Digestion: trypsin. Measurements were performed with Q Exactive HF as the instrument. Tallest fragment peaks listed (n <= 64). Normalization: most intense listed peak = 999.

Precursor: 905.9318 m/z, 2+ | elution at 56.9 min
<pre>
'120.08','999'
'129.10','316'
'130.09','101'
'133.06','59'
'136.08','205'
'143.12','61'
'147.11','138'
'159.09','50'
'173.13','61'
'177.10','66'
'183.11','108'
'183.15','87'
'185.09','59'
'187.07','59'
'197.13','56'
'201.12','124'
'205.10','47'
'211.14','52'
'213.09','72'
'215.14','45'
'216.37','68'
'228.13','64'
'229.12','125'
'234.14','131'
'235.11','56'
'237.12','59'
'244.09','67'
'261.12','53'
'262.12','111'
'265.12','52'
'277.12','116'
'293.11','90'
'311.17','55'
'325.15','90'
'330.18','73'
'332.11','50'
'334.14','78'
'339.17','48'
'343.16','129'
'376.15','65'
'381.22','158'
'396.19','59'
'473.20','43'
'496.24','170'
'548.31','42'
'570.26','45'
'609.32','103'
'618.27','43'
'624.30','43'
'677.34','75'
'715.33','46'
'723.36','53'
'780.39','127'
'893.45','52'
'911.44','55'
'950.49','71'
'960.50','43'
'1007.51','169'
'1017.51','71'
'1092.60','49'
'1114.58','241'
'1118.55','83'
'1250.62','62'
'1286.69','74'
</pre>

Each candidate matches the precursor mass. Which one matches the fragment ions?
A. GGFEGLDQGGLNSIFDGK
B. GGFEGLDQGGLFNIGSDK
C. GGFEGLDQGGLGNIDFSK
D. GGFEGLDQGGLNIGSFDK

The answer is GGFEGLDQGGLGNIDFSK, option C.

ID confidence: 99%
Marked peaks: imm F = 120.08 | y1-18 = 129.10 | y4 = 496.24 | y10 = 1007.51 | y3 = 381.22 | y1 = 147.11 | y2 = 234.14 | int. NID = 343.16 | y7 = 780.39 | b3 = 262.12 | y5 = 609.32 | y1-17 = 130.09 | y11-17 = 1118.55 | int. GFE = 334.14 | y9 = 950.49 | int. GGL = 228.13 | y12 = 1250.62 | y6 = 723.36